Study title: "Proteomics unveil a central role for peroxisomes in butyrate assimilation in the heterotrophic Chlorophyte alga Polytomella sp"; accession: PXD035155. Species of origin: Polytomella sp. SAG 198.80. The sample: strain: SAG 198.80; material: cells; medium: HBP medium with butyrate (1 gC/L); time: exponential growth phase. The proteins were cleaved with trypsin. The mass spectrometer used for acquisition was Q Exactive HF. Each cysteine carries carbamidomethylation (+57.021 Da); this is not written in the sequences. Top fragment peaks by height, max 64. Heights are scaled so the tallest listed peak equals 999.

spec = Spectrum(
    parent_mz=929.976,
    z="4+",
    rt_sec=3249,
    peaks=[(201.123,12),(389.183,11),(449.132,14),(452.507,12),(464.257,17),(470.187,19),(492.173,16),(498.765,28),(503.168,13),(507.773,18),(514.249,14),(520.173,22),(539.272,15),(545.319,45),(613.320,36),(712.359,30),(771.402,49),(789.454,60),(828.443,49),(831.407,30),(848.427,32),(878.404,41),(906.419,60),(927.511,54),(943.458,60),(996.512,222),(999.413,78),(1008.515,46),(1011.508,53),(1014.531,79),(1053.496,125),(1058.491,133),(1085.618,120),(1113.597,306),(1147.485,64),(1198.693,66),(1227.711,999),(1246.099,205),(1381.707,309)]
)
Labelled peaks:
m/z 201.12: LS internal
m/z 464.26: b8++
m/z 470.19: PEEN internal
m/z 498.77: b9-H2O++
m/z 507.77: b9++
m/z 514.25: y4
m/z 545.32: b4
m/z 613.32: y5
m/z 771.40: b6
m/z 828.44: b7
m/z 848.43: b15++
m/z 927.51: b8
m/z 943.46: y8
m/z 996.51: b9-H2O
m/z 1011.51: y18++
m/z 1014.53: b9
m/z 1058.49: y9
m/z 1113.60: b10
m/z 1246.10: y22++
m/z 1381.71: y12
Candidate: RQFLPEGVSVIPEENPLSVDEPLIDACVVHMAR
Chance of being right: 90%
Modified residues: only the fixed ones; Molecular formula: C163H262N44O51S2; Theoretical neutral mass: 3715.8702 Da; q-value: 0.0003; Observed mass: 3715.875 Da; Order not shown by the fragments: R1-L4, P5-E6, P12-N15, P16-E21, P22-I24, A26-V28, H30-R33